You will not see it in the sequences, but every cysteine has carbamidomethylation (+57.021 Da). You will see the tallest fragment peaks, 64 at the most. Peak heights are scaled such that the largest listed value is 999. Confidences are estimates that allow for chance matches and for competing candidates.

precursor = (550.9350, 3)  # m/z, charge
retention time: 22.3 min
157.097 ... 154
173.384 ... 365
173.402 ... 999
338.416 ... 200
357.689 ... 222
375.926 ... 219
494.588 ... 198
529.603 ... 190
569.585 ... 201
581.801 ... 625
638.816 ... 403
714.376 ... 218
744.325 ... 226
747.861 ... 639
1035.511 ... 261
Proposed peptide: GVAM[Oxidation]NPVDHPLGGGEGK
Confidence: probable, 90%
Chemical formula: C69H111N21O24S
Calculated mass: 1649.7832 Da
Source protein: Large ribosomal subunit protein uL2 (rplB, A0A0D8FWX8)
Location: 222-238
Order taken from the database: G1-V2, A3-M4, P6-H9, P10-K17
What each peak is:
* 157.097 = b2
* 357.689 = y8^2
* 529.603 = prec-64^3
* 581.801 = y12^2
* 638.816 = y13^2
* 714.376 = y8
* 744.325 = b16-17^2
* 747.861 = y15^2

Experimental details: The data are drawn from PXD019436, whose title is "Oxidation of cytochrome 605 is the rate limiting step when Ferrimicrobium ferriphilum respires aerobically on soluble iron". The origin of the sample is Ferrimicrobium acidiphilum DSM 19497. The protein sample was treated with trypsin for digestion. MS instrument: Orbitrap Fusion | fragmentation: HCD.